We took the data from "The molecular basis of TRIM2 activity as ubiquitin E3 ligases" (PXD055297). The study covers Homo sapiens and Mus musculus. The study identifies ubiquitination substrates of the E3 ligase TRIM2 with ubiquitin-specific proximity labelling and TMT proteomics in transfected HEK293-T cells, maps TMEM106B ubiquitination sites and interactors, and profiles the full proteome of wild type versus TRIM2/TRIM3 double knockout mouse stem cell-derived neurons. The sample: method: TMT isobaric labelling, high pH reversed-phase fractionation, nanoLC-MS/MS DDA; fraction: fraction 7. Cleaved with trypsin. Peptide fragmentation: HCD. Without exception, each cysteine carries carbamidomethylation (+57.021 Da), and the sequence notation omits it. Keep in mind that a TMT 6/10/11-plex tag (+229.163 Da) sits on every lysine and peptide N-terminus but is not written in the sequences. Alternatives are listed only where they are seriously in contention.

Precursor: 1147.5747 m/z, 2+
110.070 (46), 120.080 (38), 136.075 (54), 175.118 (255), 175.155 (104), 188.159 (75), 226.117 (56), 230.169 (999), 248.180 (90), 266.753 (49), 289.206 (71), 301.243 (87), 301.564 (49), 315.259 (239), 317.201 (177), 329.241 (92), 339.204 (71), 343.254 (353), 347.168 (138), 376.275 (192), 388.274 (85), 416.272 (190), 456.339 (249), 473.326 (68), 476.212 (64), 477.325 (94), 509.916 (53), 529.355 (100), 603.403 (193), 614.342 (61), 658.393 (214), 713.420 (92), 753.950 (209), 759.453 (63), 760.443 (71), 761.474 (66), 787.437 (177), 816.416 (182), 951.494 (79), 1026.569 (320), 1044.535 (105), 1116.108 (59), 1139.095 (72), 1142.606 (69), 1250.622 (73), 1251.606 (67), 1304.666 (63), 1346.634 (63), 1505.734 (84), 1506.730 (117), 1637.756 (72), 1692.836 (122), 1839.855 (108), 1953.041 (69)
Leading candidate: SVLEEYGQDLDQLVEGDR
Probability correct: 99%
Could also be: none close
Molecular formula: C95[13C]4H157N24[15N]O37 | Theoretical neutral mass: 2293.1277 Da | Precursor error: +3.1 ppm | Share of listed intensity explained: 41% | Bonds covered: 10 of 17 | Measured neutral mass: 2293.135 Da
Fragment ions:
  175.118 y1+ +R
  347.168 y3+ +GD
  476.212 y4+ +E
  816.416 y7+ +QLV
  1044.535 y9+ +LD
  317.201 b1+ +S
  416.272 b2+ +V
  529.355 b3+ +L
  658.393 b4+ +E
  787.437 b5+ +E
  1250.622 b9+
  289.206 a1+
  388.274 a2+
  136.075 imm. Y
  230.169 tag ion